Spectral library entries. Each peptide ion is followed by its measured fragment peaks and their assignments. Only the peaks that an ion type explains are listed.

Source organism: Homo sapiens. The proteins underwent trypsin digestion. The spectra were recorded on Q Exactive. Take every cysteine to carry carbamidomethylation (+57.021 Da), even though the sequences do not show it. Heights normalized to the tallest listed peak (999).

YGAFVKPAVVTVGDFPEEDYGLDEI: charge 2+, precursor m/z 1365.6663
(120.081 311)[immonium F]  (136.076 313)[immonium Y]  (221.091 208)[b2]  (243.133 327)[y2-H2O]  (268.165 279)[internal PAV]
(286.139 233)[internal GLD]  (292.129 364)[b3]  (336.118 177)[internal DYG]  (356.145 456)[internal PEE]  (358.161 308)[y3-H2O]
(367.234 202)[internal PAVV]  (375.202 282)[internal GAFV]  (396.261 201)[internal VKPA]  (411.202 273)[a4]  (415.182 244)[internal GLDE]
(439.197 371)[b4]  (449.203 320)[internal DYGL]  (471.172 941)[internal PEED]  (510.270 497)[a5]  (538.265 565)[b5]
(634.234 324)[internal PEEDY]  (666.361 270)[b6]  (709.344 274)[y6]  (933.521 514)[b9]  (1032.588 792)[b10]
(1133.640 247)[b11]  (1179.504 880)[y10]  (1214.696 192)[b12-H2O]  (1232.701 555)[b12]  (1326.565 239)[y11]
(1404.751 669)[b14]  (1551.821 999)[b15]  (2021.975 167)[b19]
Assignment confidence: 99%